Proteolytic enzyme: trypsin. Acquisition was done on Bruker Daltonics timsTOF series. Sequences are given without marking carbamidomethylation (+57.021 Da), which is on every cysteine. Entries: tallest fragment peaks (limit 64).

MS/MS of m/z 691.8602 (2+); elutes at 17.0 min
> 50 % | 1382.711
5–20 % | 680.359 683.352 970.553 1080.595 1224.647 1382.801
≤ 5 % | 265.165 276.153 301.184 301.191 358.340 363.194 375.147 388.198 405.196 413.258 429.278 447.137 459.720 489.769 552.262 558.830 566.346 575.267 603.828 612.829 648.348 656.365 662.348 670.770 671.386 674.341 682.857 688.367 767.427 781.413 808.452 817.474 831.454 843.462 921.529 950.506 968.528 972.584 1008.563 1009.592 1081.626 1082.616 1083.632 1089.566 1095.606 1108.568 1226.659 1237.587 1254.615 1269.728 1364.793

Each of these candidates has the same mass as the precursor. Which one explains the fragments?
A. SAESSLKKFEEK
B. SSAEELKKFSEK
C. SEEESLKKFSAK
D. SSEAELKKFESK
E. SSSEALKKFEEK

A
Count of matched b and y ions: 15 for A, 5 for B, 1 for C, 4 for D and 10 for E.

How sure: near certain, 99%
Ions assigned: y2 (276.153), b4 (375.147), y3 (405.196), b9(2+) (489.769), y4 (552.262), b6 (575.267), y10-H2O(2+) (603.828), y10(2+) (612.829), y11(2+) (648.348), y5-H2O (662.348), y5 (680.359), p-H2O(2+) (682.857), p-NH3(2+) (683.352), y6 (808.452), b8 (831.454), y7 (921.529), y8 (1008.563), b10-H2O (1089.566), y9 (1095.606), y10 (1224.647), p (1382.711)
Apparently also in the isolation window: IGIQPGHIHKPGK [z=2] - y3 (301.184), y4 (429.278), y9 (970.553), b10 (1081.626)